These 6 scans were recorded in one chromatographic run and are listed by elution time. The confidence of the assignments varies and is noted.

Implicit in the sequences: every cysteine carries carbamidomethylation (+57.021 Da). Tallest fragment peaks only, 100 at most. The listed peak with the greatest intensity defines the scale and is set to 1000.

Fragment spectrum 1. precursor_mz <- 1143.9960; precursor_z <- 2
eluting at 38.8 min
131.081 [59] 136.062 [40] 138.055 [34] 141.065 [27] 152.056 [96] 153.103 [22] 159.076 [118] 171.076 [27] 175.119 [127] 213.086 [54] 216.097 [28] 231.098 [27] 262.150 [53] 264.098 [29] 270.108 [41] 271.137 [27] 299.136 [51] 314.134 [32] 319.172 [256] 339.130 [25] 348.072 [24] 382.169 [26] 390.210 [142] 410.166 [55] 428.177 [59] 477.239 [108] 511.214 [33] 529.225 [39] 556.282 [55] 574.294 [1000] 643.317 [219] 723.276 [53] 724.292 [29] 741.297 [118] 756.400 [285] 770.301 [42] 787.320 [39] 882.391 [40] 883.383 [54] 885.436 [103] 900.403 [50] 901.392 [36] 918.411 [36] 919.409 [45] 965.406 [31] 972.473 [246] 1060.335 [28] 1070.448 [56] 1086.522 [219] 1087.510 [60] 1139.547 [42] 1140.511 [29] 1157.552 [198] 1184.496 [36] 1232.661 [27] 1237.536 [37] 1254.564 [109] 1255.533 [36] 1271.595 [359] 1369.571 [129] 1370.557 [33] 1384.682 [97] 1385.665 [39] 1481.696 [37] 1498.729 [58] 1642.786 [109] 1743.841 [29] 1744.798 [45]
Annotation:
y1 175.119
y2 262.150
y3 319.172
y4 390.210
y5 477.239
y6 574.294
y7 741.297
y10 1070.448
y11 1184.496
y12 1255.533
y13 1369.571
b2 159.076
b3 216.097
b10 918.411
y6-H2O 556.282
y7-H3PO4 643.317
y7-H2O 723.276
y8-H3PO4 756.400
y9-H3PO4 885.436
y9-H2O 965.406
y10-H3PO4 972.473
y11-H3PO4 1086.522
y12-H3PO4 1157.552
y12-H2O 1237.536
y13-H3PO4 1271.595
y14-H3PO4 1384.682
y15-H3PO4 1498.729
y17-H3PO4 1642.786
y18-H3PO4 1743.841
b2-H2O 141.065
b4-H2O 299.136
b5-H2O 428.177
b6-H2O 529.225
b9-H2O 787.320
b10-H2O 900.403
b10-NH3 901.392
a2 131.081
internal TE-H2O 213.086
internal TE 231.098
Proposed peptides:
  SAGTETGSNINANSELS[Phospho]PSAGSR 0.99
Share of listed intensity explained: 80% | Backbone bonds with an ion: 13 of 22

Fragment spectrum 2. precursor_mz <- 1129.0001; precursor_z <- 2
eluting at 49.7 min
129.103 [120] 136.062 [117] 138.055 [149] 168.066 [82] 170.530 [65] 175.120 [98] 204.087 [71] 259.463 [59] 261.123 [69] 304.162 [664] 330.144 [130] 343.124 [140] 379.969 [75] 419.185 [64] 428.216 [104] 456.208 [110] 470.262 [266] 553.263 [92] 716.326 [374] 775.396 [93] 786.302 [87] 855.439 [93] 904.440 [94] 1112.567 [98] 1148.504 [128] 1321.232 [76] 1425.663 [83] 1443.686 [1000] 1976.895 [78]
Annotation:
y1 175.120
y2 304.162
y3 419.185
y6 775.396
y7 904.440
y9 1148.504
y12 1443.686
b2 261.123
y12-H2O 1425.663
b3-H3PO4 330.144
b7-H3PO4 716.326
Proposed peptides:
  YPS[Phospho]GSEIPVVEDEEKVDER 0.75
  YPSGS[Phospho]EIPVVEDEEKVDER 0.25

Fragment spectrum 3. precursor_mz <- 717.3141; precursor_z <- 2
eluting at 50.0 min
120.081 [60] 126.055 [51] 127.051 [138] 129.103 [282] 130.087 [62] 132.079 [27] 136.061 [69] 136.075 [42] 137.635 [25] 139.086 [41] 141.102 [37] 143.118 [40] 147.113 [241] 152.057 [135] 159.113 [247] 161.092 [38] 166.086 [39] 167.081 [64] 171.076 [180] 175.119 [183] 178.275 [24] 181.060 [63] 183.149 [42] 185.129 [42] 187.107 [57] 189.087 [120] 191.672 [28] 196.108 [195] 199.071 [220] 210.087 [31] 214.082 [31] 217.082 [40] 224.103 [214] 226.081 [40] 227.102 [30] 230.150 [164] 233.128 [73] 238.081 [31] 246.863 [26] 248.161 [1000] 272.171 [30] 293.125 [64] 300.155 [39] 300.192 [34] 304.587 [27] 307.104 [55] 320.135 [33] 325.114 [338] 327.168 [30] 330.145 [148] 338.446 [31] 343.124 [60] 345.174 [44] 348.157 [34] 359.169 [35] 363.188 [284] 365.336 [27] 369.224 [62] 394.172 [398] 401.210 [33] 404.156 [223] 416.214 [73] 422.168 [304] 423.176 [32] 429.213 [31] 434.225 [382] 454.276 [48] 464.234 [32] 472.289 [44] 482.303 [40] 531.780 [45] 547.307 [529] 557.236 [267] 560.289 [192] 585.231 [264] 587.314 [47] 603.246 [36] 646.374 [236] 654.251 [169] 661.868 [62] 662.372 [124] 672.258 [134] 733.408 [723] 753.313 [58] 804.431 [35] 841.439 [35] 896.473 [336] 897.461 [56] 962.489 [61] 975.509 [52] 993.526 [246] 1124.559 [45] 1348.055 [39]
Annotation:
y1 147.113
y2 248.161
y3 363.188
y4 434.225
y5 547.307
y6 646.374
y7 733.408
y8 896.473
y9 993.526
b2 217.082
y1-H2O 129.103
y1-NH3 130.087
y2-H2O 230.150
y3-H2O 345.174
y4-H2O 416.214
y9-H2O 975.509
y10-H3PO4²⁺ 531.780
y11-H3PO4²⁺ 560.289
b2-H2O 199.071
b4-H3PO4 343.124
b6-H3PO4 603.246
a2 189.087
internal SV-CO 159.113
internal LA 185.129
internal SV 187.107
internal LAD 300.155
internal SVL 300.192
internal PYS-H2O 330.145
internal PYS 348.157
immonium Y 136.075
Proposed peptides:
  ESGS[Phospho]PYSVLADTK 0.99
Share of listed intensity explained: 53% | Backbone bonds with an ion: 10 of 12

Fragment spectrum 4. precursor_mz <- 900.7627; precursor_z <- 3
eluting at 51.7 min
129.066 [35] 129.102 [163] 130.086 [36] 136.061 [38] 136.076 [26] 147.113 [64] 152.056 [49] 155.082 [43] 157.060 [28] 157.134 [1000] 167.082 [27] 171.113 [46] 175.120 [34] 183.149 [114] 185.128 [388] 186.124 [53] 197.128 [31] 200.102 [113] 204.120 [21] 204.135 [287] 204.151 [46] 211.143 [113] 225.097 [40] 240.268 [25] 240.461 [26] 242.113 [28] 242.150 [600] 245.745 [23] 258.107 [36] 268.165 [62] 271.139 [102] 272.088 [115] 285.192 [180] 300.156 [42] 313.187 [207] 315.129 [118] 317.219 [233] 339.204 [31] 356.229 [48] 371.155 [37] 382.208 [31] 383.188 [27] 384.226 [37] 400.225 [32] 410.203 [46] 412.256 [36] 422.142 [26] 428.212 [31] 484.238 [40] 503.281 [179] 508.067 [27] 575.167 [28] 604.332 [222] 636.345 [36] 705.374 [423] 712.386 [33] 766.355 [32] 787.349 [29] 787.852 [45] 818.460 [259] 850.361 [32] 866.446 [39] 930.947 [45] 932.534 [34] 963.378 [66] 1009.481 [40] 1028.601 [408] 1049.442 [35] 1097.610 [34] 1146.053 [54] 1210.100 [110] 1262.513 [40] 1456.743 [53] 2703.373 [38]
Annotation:
y1 147.113
y2 204.135
y3 317.219
y5 503.281
y6 604.332
y7 705.374
y8 818.460
y10 1028.601
b2 185.128
b3 242.150
b4 313.187
b5 384.226
b10 1009.481
y1-H2O 129.102
y1-NH3 130.086
y2-H2O 186.124
y11-H3PO4 1097.610
y15-H3PO4 1456.743
b16-H3PO4²⁺ 787.852
a2 157.134
a4 285.192
a5 356.229
internal GA 129.066
internal LG 171.113
internal PL-CO 183.149
internal GAA 200.102
internal PL 211.143
internal HS 225.097
internal AAD 258.107
internal ADL 300.156
internal GAAD 315.129
Proposed peptides:
  ALGAADLMEHHSGSQS[Phospho]PLLTTGELGK 0.85
  ALGAADLMEHHSGS[Phospho]QSPLLTTGELGK 0.05
Share of listed intensity explained: 76% | Backbone bonds with an ion: 13 of 25

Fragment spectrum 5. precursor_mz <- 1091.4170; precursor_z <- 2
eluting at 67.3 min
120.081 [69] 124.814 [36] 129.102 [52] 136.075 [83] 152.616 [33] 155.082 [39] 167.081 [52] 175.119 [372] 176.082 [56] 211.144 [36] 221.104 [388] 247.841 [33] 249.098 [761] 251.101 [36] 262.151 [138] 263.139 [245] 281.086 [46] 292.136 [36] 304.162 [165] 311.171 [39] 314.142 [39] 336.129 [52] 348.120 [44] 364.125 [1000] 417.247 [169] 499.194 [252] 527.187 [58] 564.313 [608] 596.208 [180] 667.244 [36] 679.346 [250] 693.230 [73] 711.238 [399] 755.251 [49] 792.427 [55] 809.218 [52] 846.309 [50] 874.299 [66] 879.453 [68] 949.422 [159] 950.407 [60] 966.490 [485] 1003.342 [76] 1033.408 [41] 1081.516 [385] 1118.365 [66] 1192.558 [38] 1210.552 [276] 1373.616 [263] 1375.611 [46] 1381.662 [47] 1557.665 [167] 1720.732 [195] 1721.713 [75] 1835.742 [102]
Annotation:
y1 175.119
y2 304.162
y3 417.247
y4 564.313
y5 679.346
y6 792.427
y7 879.453
y8 966.490
y9 1081.516
y10 1210.552
y11 1373.616
b2 249.098
b3 364.125
b4 527.187
b6 809.218
y10-H2O 1192.558
y13-H3PO4 1557.665
y14-H3PO4 1720.732
y15-H3PO4 1835.742
b5-H3PO4 596.208
b6-H3PO4 711.238
b7-H3PO4 874.299
b8-H3PO4 1003.342
b9-H3PO4 1118.365
a2 221.104
a3 336.129
a4 499.194
immonium F 120.081
immonium Y 136.075
Proposed peptides:
  [Gln->pyro-Glu]-QHDYS[Phospho]DYEDSSLDFLER 0.99
Share of listed intensity explained: 82% | Backbone bonds with an ion: 14 of 16

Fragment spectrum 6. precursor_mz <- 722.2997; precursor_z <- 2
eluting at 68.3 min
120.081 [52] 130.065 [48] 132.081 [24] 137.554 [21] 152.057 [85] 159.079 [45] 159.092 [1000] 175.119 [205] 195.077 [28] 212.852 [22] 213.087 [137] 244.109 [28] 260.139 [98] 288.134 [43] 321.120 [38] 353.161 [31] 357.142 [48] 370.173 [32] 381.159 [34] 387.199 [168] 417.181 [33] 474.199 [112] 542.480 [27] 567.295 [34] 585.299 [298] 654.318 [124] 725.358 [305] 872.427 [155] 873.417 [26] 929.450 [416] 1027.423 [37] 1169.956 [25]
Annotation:
y1 175.119
y3 387.199
y5 585.299
y9 1027.423
b3 417.181
b4 474.199
y3-NH3 370.173
y5-H2O 567.295
y6-H3PO4 654.318
y7-H3PO4 725.358
y8-H3PO4 872.427
y9-H3PO4 929.450
b2-H2O 213.087
internal WG 244.109
internal TW-CO 260.139
internal TW 288.134
immonium F 120.081
immonium W 159.092
Proposed peptides:
  [Acetyl]-STWGFAS[Phospho]PTPDR 0.99
Share of listed intensity explained: 87% | Backbone bonds with an ion: 5 of 11

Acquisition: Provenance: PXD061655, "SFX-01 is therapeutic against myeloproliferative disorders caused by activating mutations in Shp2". This one is from Mus musculus. CD11b+ bone marrow cells lysed in 8 M urea with phosphatase inhibitors; 110 µg protein trypsin-digested; desalting and TiO2 phosphopeptide enrichment on AssayMAP Bravo; nanoLC (60 min gradient) on Q Exactive Plus, data-dependent top15. Conditions of this sample: material: CD11b+ myeloid bone marrow cells; genotype: Ptpn11 D61G heterozygous; time: 2 h; medium: serum-free medium; extract: TiO2-enriched phosphopeptides. Proteins were proteolysed with trypsin.